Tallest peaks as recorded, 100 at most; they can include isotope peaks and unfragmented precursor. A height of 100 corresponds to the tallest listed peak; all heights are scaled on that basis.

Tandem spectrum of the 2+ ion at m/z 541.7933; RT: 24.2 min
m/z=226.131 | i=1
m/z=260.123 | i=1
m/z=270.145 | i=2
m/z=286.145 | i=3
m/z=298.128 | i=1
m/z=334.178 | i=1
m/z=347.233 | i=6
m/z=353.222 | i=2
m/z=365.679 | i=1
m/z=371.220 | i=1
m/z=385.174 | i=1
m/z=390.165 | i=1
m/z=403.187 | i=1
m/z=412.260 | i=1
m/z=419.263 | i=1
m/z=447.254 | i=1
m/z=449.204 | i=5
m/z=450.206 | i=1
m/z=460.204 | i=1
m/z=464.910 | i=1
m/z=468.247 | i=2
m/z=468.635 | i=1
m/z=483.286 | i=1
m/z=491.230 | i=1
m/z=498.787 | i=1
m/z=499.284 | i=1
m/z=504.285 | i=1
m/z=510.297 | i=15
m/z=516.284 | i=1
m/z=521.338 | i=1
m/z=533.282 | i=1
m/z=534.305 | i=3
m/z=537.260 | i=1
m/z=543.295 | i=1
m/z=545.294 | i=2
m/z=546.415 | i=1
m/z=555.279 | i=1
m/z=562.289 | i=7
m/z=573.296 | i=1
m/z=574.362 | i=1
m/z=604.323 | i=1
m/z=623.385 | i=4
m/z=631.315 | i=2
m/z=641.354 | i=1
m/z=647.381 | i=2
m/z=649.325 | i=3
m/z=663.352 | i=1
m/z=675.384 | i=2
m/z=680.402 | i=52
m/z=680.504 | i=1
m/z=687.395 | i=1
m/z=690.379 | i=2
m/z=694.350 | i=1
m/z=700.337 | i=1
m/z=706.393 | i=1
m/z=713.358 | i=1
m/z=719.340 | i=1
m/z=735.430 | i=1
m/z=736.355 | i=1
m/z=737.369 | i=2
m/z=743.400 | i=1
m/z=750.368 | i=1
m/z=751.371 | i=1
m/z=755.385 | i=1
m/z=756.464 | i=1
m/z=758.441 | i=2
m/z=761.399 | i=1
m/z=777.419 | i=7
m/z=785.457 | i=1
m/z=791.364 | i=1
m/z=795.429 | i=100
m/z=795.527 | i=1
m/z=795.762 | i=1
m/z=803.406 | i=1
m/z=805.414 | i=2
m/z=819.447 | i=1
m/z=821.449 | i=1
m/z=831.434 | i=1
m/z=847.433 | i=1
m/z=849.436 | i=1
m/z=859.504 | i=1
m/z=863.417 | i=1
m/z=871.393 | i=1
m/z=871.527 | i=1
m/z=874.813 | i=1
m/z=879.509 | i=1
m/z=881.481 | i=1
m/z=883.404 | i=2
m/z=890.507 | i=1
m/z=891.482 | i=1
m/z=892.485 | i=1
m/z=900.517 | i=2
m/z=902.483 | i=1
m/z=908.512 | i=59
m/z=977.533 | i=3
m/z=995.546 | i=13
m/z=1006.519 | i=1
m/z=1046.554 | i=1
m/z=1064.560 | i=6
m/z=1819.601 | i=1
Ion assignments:
347.233  y3 +ISK
510.297  y4 +Y
623.385  y5 +L
680.402  y6 +G
795.429  y7 +D
908.512  y8 +L
995.546  y9 +S
403.187  b4
460.204  b5 +G
573.296  b6 +L
736.355  b7 +Y
849.436  b8 +I
777.419  y7-18
890.507  y8-18
891.482  y8-17
977.533  y9-18
270.145  b3-18
385.174  b4-18
555.279  b6-18
831.434  b8-18
545.294  a6
821.449  a8
533.282  parent-17(2+)
334.178  int GLY
449.204  int DGLY
450.206  int DGLY isotope
892.485  y8-17 isotope
Interpretation: SSLDGLYISK (confident)
Chemical formula: C48H79N11O17; Monoisotopic mass: 1081.5655 Da; Intensity explained: 76%; Backbone bonds with an ion: 8 of 9

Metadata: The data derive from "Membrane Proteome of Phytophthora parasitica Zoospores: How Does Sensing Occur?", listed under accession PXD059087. The sample analysed here came from Phytophthora nicotianae. Recorded for this sample: material: zoospore flagella membrane fraction; time: zoospore stage; medium: V8 liquid medium, then 2% water agar for 7 days, zoospores released in water; extract: membrane-enriched (Mem-PER), SDS-PAGE gel band in-gel tryptic digest. The digest was prepared with trypsin. The instrument was timsTOF Pro.